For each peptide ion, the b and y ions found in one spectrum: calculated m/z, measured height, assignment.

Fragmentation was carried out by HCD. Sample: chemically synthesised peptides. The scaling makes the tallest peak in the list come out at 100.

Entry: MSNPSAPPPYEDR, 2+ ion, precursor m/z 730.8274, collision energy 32
-----
m/z=175.119, I=5 [y1]
m/z=219.080, I=3 [b2]
m/z=290.146, I=3 [y2]
m/z=333.123, I=6 [b3]
m/z=388.682, I=4 [y6^2]
m/z=419.188, I=1 [y3]
m/z=430.175, I=1 [b4]
m/z=437.209, I=23 [y7^2]
m/z=472.727, I=1 [y8^2]
m/z=517.208, I=1 [b5]
m/z=564.770, I=6 [y10^2]
m/z=582.252, I=1 [y4]
m/z=588.245, I=3 [b6]
m/z=621.791, I=1 [y11^2]
m/z=679.305, I=7 [y5]
m/z=685.297, I=1 [b7]
m/z=776.357, I=15 [y6]
m/z=873.410, I=100 [y7]
m/z=944.447, I=13 [y8]
m/z=1031.479, I=10 [y9]
m/z=1042.466, I=1 [b10]
m/z=1128.532, I=27 [y10]
m/z=1242.575, I=1 [y11]
m/z=1329.607, I=1 [y12]
-----

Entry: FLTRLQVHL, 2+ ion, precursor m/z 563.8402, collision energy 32
-----
m/z=132.102, I=4 [y1]
m/z=261.160, I=8 [b2]
m/z=269.161, I=47 [y2]
m/z=368.229, I=6 [y3]
m/z=380.229, I=7 [b6^2]
m/z=490.306, I=3 [y8^2]
m/z=498.293, I=27 [b8^2]
m/z=518.309, I=4 [b4]
m/z=631.393, I=3 [b5]
m/z=759.451, I=40 [b6]
m/z=858.520, I=100 [b7]
m/z=866.521, I=18 [y7]
m/z=979.605, I=4 [y8]
m/z=995.578, I=3 [b8]
-----

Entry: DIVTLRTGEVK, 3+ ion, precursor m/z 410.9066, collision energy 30
-----
m/z=147.113, I=37 [y1]
m/z=229.118, I=17 [b2]
m/z=246.181, I=29 [y2]
m/z=328.187, I=1 [b3]
m/z=345.201, I=1 [y6^2]
m/z=375.224, I=1 [y3]
m/z=401.743, I=6 [y7^2]
m/z=432.245, I=2 [y4]
m/z=452.267, I=41 [y8^2]
m/z=501.801, I=100 [y9^2]
m/z=533.293, I=3 [y5]
m/z=558.343, I=1 [y10^2]
m/z=689.394, I=2 [y6]
m/z=802.478, I=6 [y7]
m/z=856.489, I=13 [b8]
m/z=903.526, I=8 [y8]
-----

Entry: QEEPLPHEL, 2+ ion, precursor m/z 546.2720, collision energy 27
-----
m/z=132.102, I=3 [y1]
m/z=258.108, I=19 [b2]
m/z=261.145, I=3 [y2]
m/z=353.200, I=55 [y6^2]
m/z=387.151, I=12 [b3]
m/z=398.203, I=12 [y3]
m/z=416.203, I=2 [b7^2]
m/z=480.725, I=9 [b8^2]
m/z=495.256, I=100 [y4]
m/z=597.288, I=2 [b5]
m/z=608.340, I=10 [y5]
m/z=705.393, I=75 [y6]
m/z=831.400, I=2 [b7]
m/z=834.436, I=12 [y7]
m/z=963.478, I=4 [y8]
-----

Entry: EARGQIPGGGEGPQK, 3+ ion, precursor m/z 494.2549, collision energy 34
-----
m/z=147.113, I=6 [y1]
m/z=201.087, I=1 [b2]
m/z=271.638, I=3 [b5^2]
m/z=275.171, I=3 [y2]
m/z=357.188, I=3 [b3]
m/z=372.224, I=13 [y3]
m/z=413.706, I=72 [y9^2]
m/z=414.210, I=38 [b4]
m/z=429.246, I=28 [y4]
m/z=542.268, I=100 [b5]
m/z=558.288, I=4 [y5]
m/z=615.310, I=7 [y6]
m/z=655.352, I=60 [b6]
m/z=672.331, I=24 [y7]
m/z=729.353, I=78 [y8]
m/z=826.405, I=71 [y9]
-----

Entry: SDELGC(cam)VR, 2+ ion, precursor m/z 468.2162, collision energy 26
-----
m/z=175.119, I=7 [y1]
m/z=203.066, I=44 [b2]
m/z=246.123, I=2 [y4^2]
m/z=274.187, I=7 [y2]
m/z=302.665, I=1 [y5^2]
m/z=332.109, I=40 [b3]
m/z=367.187, I=1 [y6^2]
m/z=424.700, I=1 [y7^2]
m/z=434.218, I=7 [y3]
m/z=445.193, I=3 [b4]
m/z=491.239, I=100 [y4]
m/z=502.214, I=1 [b5]
m/z=604.324, I=49 [y5]
m/z=662.245, I=1 [b6]
m/z=733.366, I=35 [y6]
m/z=848.393, I=3 [y7]
-----